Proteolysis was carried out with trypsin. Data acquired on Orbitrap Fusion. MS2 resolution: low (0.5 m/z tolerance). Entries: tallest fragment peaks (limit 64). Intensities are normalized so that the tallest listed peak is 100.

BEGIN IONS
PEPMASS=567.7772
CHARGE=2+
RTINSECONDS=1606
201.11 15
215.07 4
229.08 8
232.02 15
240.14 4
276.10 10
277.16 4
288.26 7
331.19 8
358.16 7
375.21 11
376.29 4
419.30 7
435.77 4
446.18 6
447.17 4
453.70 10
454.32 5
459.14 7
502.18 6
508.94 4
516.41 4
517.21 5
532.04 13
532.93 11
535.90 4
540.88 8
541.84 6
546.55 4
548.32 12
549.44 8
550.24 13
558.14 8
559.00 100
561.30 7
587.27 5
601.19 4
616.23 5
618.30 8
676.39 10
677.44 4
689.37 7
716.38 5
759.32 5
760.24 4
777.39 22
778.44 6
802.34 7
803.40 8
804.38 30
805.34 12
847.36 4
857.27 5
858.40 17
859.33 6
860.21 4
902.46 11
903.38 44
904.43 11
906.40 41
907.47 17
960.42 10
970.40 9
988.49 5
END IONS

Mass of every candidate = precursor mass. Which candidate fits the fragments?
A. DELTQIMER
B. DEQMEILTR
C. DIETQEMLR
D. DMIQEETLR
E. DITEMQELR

C; DIETQEMLR. Matching the b and y ions to the spectrum gives 8 for A, 5 for B, 14 for C, 3 for D and 9 for E.

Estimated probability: 0.99
Assigned peaks:
288.26 → y2
419.30 → y3
548.32 → y4
676.39 → y5
777.39 → y6
906.40 → y7
453.70 → y7(2+)
229.08 → b2
358.16 → b3
459.14 → b4
587.27 → b5
716.38 → b6
847.36 → b7
960.42 → b8
759.32 → y6-H2O
201.11 → a2
559.00 → precursor-H2O(2+)
677.44 → y5 M+1
778.44 → y6 M+1
907.47 → y7 M+1